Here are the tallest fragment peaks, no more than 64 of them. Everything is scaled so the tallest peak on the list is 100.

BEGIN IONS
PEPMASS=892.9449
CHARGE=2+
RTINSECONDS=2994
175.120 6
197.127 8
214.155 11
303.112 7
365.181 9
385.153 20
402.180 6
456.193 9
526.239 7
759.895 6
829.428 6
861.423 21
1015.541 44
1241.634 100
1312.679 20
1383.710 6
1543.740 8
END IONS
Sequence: QLC(cam)AAPEPQLC(cam)LQTR
Reliability: high, 90%
Formula: C74H125N23O24S2; Monoisotopic mass: 1783.8709 Da; Error: +2.4 ppm; Bond coverage: 6 of 14; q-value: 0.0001; Source protein: PIH1 domain-containing protein 2 (PIH1D2, Q8WWB5); Residues: 43-57; Organism: Homo sapiens; Measured neutral mass: 1783.875 Da
Matched peaks: y(1) = 175.120 | a(2) = 214.155 | internal C(cam)AA = 303.112 | b(3)-NH3 = 385.153 | b(3) = 402.180 | b(4)-NH3 = 456.193 | y(8) = 1015.541 | y(10) = 1241.634 | y(11) = 1312.679 | y(12) = 1383.710 | y(13) = 1543.740

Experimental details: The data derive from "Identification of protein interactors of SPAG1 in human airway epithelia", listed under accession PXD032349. The sample originates from Homo sapiens. Digestion enzyme: trypsin. Run on Q Exactive HF, fragmented with HCD.